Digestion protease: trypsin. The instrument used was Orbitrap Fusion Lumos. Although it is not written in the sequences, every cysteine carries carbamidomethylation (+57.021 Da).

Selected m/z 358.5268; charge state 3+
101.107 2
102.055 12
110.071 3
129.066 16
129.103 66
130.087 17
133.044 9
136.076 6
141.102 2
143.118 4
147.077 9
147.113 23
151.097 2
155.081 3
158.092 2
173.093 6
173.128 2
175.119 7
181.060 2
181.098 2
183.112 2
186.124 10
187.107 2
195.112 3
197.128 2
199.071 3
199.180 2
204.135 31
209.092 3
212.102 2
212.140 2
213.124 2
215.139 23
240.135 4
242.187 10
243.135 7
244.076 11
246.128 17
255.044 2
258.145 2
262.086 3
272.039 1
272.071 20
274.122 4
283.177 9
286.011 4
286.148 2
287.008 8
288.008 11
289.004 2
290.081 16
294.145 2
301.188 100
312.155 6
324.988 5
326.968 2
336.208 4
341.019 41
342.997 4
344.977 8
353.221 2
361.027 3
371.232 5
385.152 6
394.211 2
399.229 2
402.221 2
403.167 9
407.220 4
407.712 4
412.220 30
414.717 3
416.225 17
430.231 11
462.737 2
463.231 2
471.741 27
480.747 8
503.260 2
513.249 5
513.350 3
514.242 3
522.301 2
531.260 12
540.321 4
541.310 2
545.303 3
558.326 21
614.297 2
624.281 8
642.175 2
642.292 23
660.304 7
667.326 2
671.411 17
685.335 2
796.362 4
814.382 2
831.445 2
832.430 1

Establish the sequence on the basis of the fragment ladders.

The neutral mass of the precursor (m/z 358.5268, 3+) is 1072.559 Da.

y fragments, read from the C-terminus, starting with one water and one proton (19.018):
y1 147.113: +128.095 = K
y2 204.135: +57.022 = G
y3 301.188: +97.053 = P
y4 430.231: +129.043 = E
y5 558.326: +128.095 = K
y6 671.411: +113.085 = L/I
y7 831.445: +160.034 = C(+57.02)
From the last y ion to the whole peptide (MH+): 242.12 = possibly E + L/I, or K + N, or N + Q

For the b series, read from the N-terminus and start from a proton (1.007):
b2 243.135: +242.128 = possibly E + L/I, or K + N
b3 403.167: +160.032 = C(+57.02)

These singly charged ions give only part of the sequence: <gap 242.128>CLKEPGK. L = Leu or Ile.

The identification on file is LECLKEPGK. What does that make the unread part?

242.128: LE, 242.127 by calculation
Peptide mass: 1072.559 Da (calculated).

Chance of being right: 0.99
Marked peaks:
101.107 → imm(K)
102.055 → imm(E)
129.103 → y1-H2O
130.087 → y1-NH3
133.044 → imm(C(cam))
147.113 → y1
151.097 → y3(2+)
155.081 → internal PG
186.124 → y2-H2O
187.107 → y2-NH3
204.135 → y2
215.139 → a2
240.135 → internal KE-H2O
242.187 → internal LK
243.135 → b2
246.128 → internal CL-CO
258.145 → internal KE
262.086 → internal EC-CO
272.071 → internal EC-H2O
274.122 → internal CL
283.177 → y3-H2O
290.081 → internal EC
301.188 → y3
336.208 → y6(2+)
353.221 → internal LKE-H2O
371.232 → internal LKE
385.152 → b3-H2O
402.221 → internal CLK
403.167 → b3
407.220 → y7-H2O(2+)
407.712 → y7-NH3(2+)
412.220 → y4-H2O
416.225 → y7(2+)
430.231 → y4
471.741 → y8-H2O(2+)
480.747 → y8(2+)
531.260 → internal ECLK
540.321 → y5-H2O
558.326 → y5
671.411 → y6
831.445 → y7